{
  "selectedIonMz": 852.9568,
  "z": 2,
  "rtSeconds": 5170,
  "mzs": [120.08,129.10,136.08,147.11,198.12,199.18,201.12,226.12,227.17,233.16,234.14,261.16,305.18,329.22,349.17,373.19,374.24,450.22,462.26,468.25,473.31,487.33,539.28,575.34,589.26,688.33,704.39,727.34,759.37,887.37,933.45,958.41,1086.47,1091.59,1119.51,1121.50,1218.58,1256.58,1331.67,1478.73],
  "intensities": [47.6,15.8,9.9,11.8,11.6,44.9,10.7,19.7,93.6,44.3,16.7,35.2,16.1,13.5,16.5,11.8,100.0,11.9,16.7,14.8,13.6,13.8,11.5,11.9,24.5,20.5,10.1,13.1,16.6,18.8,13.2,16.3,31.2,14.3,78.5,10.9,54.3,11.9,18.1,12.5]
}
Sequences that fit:
- ILFIVGENDELLDSK: very high
Formula: C77H125N17O26
Calculated mass: 1703.8982 Da
Precursor error: +0.5 ppm
Matched intensity: 68%
Backbone bonds with an ion: 11 of 14
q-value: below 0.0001
Organism: Mus musculus
Residues whose order the peaks leave open: G6-E7, N8-D9
Explained peaks:
147.11,y1
234.14,y2
349.17,y3
462.26,y4
575.34,y5
704.39,y6
933.45,y8
1119.51,y10
1218.58,y11
1331.67,y12
1478.73,y13
227.17,b2
374.24,b3
487.33,b4
129.10,y1-H2O
199.18,a2
233.16,LF-CO internal
261.16,LF internal
473.31,LFIV internal
120.08,F immonium

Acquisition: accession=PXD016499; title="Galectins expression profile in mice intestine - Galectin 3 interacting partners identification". Sample from Mus musculus. The study asks whether glycolipid- and galectin-driven (GL-Lect) endocytosis operates in mouse intestinal enterocytes. Galectins in jejunum enterocyte lysates were enriched with lactose beads and identified by MS. His-tagged galectin-3 bound to jejunum (versus PBS alone) was pulled down with Ni-NTA to identify its binding partners. Jejunum enterocyte lysates (Triton X-100/NP40); lactose-agarose pull-down with on-bead trypsin/LysC digestion, or Gal3-His Ni-NTA pull-down, SDS-PAGE band, in-gel digestion, StageTip desalting; nanoLC-MS/MS on Q Exactive HF-X or Orbitrap Fusion. Sample details: strain: C57BL/6; material: jejunum enterocytes. The digest was prepared with trypsin. Fragmentation by HCD.